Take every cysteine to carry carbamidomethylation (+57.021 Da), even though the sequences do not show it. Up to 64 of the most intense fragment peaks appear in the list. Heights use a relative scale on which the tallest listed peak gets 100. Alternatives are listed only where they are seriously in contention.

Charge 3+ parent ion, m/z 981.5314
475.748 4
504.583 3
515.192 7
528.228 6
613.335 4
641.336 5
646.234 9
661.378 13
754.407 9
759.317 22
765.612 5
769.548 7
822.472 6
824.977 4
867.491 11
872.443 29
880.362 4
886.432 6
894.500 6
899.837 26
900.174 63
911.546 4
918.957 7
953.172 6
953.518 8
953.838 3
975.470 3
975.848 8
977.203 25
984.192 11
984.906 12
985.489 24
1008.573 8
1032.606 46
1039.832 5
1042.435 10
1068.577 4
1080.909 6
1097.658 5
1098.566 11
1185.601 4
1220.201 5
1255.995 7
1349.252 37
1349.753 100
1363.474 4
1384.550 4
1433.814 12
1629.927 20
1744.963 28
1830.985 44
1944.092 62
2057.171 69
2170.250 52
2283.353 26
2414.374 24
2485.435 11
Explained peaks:
| m/z | ion |
|---|---|
| 822.472 | y7 |
| 1032.606 | y9 |
| 1433.814 | y13 |
| 1629.927 | y15 |
| 1830.985 | y17 |
| 1944.092 | y18 |
| 2057.171 | y19 |
| 2170.250 | y20 |
| 2283.353 | y21 |
| 2414.374 | y22 |
| 2485.435 | y23 |
| 886.432 | b8 |
| 975.848 | precursor-NH3^3 |
Plausible peptides:
1) ACPEAMLLIISNPVNSTVPIVAETFKK, fairly high
Modifications: only the fixed ones | Formula: C132H220N32O39S2 | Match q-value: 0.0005 | From protein: Malate dehydrogenase (P43SY_008610, A0AAD5LJL8) | Protein positions: 126-152 | Measured neutral mass: 2941.572 Da | Residues whose order the peaks leave open: A1-E4, S11-N12, P13-V14, N15-V18, P19-I20, V21-K27

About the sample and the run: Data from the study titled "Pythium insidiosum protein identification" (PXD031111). Sample organism: Pythium sp. PV So7. Sample details: strain: Pi-S; material: cell-free culture filtrate; medium: Sabouraud dextrose broth; time: 7 days; treatment: 37 °C (body temperature). Digestion of the proteins employed trypsin. The spectra were recorded on Bruker Daltonics micrOTOF series.